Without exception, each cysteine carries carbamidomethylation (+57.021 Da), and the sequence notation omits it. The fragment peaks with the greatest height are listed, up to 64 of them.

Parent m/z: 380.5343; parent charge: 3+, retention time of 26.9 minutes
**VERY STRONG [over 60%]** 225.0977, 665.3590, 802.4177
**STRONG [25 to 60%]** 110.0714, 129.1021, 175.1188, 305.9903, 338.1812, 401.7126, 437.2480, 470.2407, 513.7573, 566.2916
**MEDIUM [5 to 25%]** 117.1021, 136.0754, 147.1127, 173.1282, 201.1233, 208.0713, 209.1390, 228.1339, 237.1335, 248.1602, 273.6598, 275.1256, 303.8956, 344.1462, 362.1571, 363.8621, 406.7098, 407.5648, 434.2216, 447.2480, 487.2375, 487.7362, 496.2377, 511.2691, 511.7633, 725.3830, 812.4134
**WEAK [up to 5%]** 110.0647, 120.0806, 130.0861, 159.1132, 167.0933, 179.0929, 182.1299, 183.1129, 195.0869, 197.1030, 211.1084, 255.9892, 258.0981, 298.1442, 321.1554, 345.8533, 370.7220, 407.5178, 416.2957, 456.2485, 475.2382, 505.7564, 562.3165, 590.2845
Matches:
  LSHHVEVYR, 99%
PTMs: none; Formula: C51H78N16O14; Share of listed intensity explained: 69%; Backbone bonds with an ion: 8 of 8; Neutral mass: 1138.581 Da
Peaks accounted for: 175.12 (y1), 437.25 (y3), 566.29 (y4), 665.36 (y5), 470.24 (y7++), 513.76 (y8++), 201.12 (b2), 338.18 (b3), 475.24 (b4), 802.42 (b7), 401.71 (b7++), 321.16 (y2-NH3), 183.11 (b2-H2O), 173.13 (a2), 447.25 (a4), 197.10 (SH-CO internal), 209.14 (HV-CO internal), 225.10 (SH internal), 237.13 (HV internal), 275.13 (HH internal), 344.15 (SHH-H2O internal), 362.16 (SHH internal), 110.07 (imm. H), 136.08 (imm. Y)

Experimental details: The sample originates from Homo sapiens. The peptide ions were fragmented by HCD.